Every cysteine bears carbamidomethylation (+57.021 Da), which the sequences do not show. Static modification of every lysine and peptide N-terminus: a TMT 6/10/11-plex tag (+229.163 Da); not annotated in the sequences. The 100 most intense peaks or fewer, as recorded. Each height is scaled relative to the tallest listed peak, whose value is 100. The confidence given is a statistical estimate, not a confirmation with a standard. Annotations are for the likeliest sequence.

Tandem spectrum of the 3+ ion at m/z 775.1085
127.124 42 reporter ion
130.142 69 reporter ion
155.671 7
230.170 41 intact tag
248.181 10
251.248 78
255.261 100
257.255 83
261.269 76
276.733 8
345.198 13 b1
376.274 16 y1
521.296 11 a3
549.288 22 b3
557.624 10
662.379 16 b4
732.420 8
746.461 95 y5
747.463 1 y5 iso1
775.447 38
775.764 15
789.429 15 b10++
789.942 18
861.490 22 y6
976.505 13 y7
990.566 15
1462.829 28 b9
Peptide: N(+0.98)GFIQSLKDDPSVSK
Est. probability: 0.99
Formula: C95[13C]12H174N21[15N]3O32; Mass error: -0.1 ppm; Bond coverage: 7 of 14; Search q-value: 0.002; From protein: Immunoglobulin G-binding protein A (spa, P38507); Location: 297-311; Taxon: Staphylococcus aureus; Measured neutral mass: 2322.304 Da; Stretches of unproven order: G2-F3, Q5-K8, P11-S14

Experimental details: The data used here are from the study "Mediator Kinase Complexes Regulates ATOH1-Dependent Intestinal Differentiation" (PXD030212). The analysed material came from Mus musculus. Proteolytic enzyme: trypsin. Analysis was carried out on Orbitrap Exploris 480.